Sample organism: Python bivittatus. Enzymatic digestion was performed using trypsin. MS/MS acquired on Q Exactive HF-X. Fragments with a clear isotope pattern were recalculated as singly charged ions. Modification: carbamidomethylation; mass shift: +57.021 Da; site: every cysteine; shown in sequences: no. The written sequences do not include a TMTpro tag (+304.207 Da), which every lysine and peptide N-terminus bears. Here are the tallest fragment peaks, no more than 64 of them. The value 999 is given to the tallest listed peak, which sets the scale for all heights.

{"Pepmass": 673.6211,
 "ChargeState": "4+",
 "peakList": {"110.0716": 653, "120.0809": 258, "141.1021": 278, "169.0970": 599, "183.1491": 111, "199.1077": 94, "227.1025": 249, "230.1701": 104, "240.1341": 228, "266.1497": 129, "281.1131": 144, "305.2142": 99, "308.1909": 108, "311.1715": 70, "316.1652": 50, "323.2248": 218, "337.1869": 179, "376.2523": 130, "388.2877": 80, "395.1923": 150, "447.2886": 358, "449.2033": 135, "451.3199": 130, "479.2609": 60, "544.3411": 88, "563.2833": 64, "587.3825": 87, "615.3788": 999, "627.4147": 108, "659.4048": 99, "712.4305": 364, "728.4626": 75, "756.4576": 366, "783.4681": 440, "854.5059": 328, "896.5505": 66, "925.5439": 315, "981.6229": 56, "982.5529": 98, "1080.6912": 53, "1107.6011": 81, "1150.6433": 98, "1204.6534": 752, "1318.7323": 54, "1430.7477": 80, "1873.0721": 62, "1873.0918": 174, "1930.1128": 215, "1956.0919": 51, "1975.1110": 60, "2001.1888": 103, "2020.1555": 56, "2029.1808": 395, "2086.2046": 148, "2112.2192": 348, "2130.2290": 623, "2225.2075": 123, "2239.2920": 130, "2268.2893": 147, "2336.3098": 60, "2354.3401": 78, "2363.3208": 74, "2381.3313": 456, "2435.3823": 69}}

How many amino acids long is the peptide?
It has 22 residues.

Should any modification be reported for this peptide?
No modifications to list.

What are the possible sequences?
AAPAPAAAPAPAPEPPKEPAFD (0.99)

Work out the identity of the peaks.
  120.0809 F immonium
  240.1341 APA internal
  266.1497 PAP internal
  281.1131 y2
  305.2142 tag ion
  311.1715 APAA internal
  316.1652 PAF internal
  337.1869 APAP internal
  376.2523 b1
  395.1923 PAPE internal
  447.2886 b2
  449.2033 y4
  479.2609 PAPAAA internal
  544.3411 b3
  563.2833 PAPAPE internal
  587.3825 a4
  615.3788 b4
  627.4147 PPK internal
  659.4048 PKE internal
  712.4305 b5
  756.4576 EPPK internal
  783.4681 b6
  854.5059 b7
  925.5439 b8
  982.5529 PEPPKE internal
  1107.6011 y7
  1204.6534 y8
  1430.7477 y10

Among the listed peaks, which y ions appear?
y2, y4, y7, y8 and y10.